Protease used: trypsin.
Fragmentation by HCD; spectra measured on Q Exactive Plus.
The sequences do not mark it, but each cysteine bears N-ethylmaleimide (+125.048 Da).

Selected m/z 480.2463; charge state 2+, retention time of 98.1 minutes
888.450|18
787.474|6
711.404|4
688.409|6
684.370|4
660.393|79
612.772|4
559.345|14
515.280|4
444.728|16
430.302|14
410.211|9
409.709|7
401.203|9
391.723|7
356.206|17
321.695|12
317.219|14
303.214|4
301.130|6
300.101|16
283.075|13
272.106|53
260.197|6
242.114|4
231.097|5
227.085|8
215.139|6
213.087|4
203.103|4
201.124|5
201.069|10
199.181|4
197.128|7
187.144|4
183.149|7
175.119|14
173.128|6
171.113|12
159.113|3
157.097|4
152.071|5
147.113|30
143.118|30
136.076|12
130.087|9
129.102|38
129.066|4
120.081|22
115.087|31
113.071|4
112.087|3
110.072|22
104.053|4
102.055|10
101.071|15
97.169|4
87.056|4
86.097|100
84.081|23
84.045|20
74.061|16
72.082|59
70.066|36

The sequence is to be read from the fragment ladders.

With m/z 480.2463 and charge 2+, the precursor has a neutral mass of 958.478 Da.

y-ion series, C-terminus onward, starting at 19.018 (water plus a proton):
y1 147.113: +128.095 = K
y2 260.197: +113.084 = L/I
y3 317.219: +57.022 = G
y4 430.302: +113.083 = L/I
y5 559.345: +129.043 = E
y6 660.393: +101.048 = T
y7 888.450: +228.057 = C(+125.05)
From the last y ion to the whole peptide (MH+): 71.04 = A

The matched sequence, ACTELGIK, has a theoretical mass of 958.479 Da. These steps cannot tell L from I.

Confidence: high
Peak labels:
- 147.113: y1
- 260.197: y2
- 317.219: y3
- 430.302: y4
- 559.345: y5
- 660.393: y6
- 888.450: y7
- 444.728: y7(2+)
- 300.101: b2
- 129.102: y1-18
- 130.087: y1-17
- 321.695: y6-18(2+)
- 272.106: a2
- 143.118: int(LG-28)
- 171.113: int(LG)
- 203.103: int(TE-28)
- 213.087: int(TE-18)
- 231.097: int(TE)
- 401.203: int(TELG)
- 74.061: imm. T
- 84.045: imm. E-18
- 84.081: imm. K-17
- 86.097: imm. L/I
- 102.055: imm. E